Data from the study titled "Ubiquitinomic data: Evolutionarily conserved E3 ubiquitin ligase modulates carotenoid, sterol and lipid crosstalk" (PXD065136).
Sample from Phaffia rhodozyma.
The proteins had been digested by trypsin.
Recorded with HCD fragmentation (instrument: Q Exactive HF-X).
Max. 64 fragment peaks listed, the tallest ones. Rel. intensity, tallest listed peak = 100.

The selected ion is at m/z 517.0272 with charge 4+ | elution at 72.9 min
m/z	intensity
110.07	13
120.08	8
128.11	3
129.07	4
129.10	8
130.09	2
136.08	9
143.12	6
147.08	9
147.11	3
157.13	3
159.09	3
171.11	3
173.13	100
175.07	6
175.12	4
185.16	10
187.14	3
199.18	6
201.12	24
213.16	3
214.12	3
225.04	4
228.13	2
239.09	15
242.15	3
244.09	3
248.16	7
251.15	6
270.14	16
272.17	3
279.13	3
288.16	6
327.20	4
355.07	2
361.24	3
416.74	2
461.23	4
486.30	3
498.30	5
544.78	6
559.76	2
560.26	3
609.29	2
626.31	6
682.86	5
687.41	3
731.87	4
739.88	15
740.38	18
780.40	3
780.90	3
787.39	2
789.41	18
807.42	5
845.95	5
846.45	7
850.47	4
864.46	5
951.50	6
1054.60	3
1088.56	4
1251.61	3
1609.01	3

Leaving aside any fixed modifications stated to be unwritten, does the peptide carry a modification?
No, there is none to report.

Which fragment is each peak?
147.11 -> y1 +K; 248.16 -> y2 +T; 361.24 -> y3 +I; 498.30 -> y4 +H; 864.46 -> y7 +TQH; 951.50 -> y8 +S; 1088.56 -> y9 +H; 544.78 -> y9(2+); 1251.61 -> y10 +Y; 626.31 -> y10(2+); 682.86 -> y11(2+) +L; 739.88 -> y12(2+) +N; 789.41 -> y13(2+) +V; 845.95 -> y14(2+) +L; 201.12 -> b2 +SL; 288.16 -> b3 +S; 129.10 -> y1-H2O; 130.09 -> y1-NH3; 846.45 -> y7-H2O; 780.40 -> y13-H2O(2+); 780.90 -> y13-NH3(2+); 270.14 -> b3-H2O; 173.13 -> a2; 147.08 -> internal SS-CO; 175.07 -> internal SS; 185.16 -> internal LV-CO; 213.16 -> internal LV; 214.12 -> internal VN; 228.13 -> internal NL; 251.15 -> internal HI; 327.20 -> internal LVN; 110.07 -> Imm-H; 136.08 -> Imm-Y; 740.38 -> y12(2+) isotope

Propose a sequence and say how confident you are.
SLSSLVNLYHSTQHHITK
Confidence: 99%

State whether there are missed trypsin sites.
It has none.

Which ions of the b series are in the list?
b2 and b3.

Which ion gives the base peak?
m/z 173.13 = a2; the first 2 residues (SL), charge 1+, minus CO.